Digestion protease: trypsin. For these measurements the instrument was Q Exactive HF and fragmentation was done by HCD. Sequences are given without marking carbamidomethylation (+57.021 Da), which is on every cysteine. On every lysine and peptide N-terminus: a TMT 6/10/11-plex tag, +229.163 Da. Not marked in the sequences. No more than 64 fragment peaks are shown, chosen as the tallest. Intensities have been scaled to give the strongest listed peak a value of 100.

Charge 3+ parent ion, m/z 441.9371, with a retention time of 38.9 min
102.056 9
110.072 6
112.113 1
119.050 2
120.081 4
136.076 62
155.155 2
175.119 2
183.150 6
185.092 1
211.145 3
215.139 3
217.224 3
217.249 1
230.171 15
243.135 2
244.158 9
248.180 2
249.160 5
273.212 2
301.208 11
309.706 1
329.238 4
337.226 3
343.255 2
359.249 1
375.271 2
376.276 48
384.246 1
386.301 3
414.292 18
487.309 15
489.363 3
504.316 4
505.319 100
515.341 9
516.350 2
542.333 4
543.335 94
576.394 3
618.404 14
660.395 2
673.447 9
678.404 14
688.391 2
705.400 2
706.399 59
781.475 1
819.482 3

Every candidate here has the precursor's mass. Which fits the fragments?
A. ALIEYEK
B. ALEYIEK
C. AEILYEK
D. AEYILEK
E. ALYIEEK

Option B: ALEYIEK. Matched b and y ions by option: 5 for A, 10 for B, 6 for C, 7 for D and 5 for E.

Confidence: 0.99
Fragment assignments: y1+ +K 376.276, y2+ +E 505.319, y3+ +I 618.404, y3++ 309.706, y4+ +Y 781.475, b1+ +A 301.208, b2+ +L 414.292, b3+ +E 543.335, b4+ +Y 706.399, b5+ +I 819.482, y1-NH3+ 359.249, y2-H2O+ 487.309, y2-H2O++ 244.158, b4-H2O+ 688.391, a1+ 273.212, a2+ 386.301, a3+ 515.341, a4+ 678.404, internal LE-CO 215.139, internal LE 243.135, imm(E) 102.056, imm(Y) 136.076, cleaved tag 230.171